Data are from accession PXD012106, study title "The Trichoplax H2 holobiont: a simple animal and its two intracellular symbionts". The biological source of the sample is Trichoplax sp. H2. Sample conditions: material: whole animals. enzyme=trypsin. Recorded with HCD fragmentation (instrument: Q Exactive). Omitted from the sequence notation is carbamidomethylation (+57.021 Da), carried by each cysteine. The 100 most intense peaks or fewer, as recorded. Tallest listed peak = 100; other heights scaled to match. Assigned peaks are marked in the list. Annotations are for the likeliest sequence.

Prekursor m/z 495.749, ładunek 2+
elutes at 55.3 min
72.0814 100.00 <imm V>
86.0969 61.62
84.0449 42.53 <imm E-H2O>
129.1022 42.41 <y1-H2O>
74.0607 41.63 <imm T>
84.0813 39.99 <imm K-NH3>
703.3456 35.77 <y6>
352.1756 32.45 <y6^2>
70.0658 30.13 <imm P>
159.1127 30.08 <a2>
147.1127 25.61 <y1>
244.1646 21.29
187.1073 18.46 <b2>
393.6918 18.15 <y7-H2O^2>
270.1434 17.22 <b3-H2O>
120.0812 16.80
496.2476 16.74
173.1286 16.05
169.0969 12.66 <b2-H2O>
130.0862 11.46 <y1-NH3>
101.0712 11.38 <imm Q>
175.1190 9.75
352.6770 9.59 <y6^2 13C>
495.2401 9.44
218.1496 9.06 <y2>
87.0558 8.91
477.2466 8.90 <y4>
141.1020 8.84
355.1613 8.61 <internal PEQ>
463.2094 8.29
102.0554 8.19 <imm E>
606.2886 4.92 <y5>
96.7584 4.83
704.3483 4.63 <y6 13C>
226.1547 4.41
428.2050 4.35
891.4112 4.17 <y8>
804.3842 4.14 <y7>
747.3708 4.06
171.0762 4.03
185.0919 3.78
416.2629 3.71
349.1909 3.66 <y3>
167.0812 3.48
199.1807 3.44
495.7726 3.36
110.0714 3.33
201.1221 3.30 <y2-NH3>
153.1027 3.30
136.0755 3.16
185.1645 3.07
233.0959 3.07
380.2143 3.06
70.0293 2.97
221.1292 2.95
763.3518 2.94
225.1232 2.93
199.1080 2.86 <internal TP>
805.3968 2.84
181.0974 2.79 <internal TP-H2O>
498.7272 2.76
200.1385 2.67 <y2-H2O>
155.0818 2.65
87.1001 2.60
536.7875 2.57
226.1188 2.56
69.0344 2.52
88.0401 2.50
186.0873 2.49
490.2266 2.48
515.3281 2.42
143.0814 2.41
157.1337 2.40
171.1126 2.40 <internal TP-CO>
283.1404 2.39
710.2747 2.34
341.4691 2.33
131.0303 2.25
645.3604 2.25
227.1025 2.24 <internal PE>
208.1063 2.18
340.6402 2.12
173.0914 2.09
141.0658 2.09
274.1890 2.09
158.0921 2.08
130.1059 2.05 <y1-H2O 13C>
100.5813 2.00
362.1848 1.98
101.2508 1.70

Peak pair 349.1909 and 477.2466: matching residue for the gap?
Gap: 128.0557 | Match: glutamine (Q) | Residue mass: 128.0586

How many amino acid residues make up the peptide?
It has 9 residues.

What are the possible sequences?
VSTPEQMAK, probability 99%

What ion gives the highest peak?
m/z 72.0814, ion imm V, the immonium ion of valine.

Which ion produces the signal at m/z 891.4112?
Assignment for m/z 891.4112: y8, i.e. the last 8 residues (STPEQMAK), charge 1+.